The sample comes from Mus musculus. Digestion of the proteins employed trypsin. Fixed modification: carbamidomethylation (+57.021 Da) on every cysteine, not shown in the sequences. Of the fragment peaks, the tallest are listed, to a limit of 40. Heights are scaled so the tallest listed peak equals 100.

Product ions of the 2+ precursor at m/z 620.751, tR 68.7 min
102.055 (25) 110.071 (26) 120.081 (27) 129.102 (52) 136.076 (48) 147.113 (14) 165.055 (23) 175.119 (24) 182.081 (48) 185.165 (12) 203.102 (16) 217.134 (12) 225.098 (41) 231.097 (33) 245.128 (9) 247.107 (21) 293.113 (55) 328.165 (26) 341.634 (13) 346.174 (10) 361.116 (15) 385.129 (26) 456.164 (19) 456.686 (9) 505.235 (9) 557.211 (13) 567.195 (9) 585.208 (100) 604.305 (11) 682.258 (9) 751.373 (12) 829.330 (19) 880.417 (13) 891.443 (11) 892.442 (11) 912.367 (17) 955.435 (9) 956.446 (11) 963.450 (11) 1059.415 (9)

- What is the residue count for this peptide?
  A total of 10 residues.

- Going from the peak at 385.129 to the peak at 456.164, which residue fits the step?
  Subtraction gives 71.035, which matches the residue mass of alanine (A) (71.037).

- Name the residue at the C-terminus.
  Tyrosine, i.e. Y.

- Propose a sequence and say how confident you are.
  1) SHCAEPFTEY | very high

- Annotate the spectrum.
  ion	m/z
Imm-E	102.055
Imm-H	110.071
Imm-F	120.081
Imm-Y	136.076
y1	182.081
internal TE-28	203.102
internal PF-28	217.134
b2	225.098
internal TE	231.097
internal PF	245.128
y2-18	293.113
internal PFT-18	328.165
b6(2+)	341.634
internal PFT	346.174
internal CAE	361.116
b3	385.129
b4	456.164
b8-18(2+)	456.686
a5	557.211
b5-18	567.195
b5	585.208
b6	682.258
b7	829.330
b8-18	912.367
b9	1059.415

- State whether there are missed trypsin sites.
  Zero missed sites.

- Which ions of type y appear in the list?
  y1.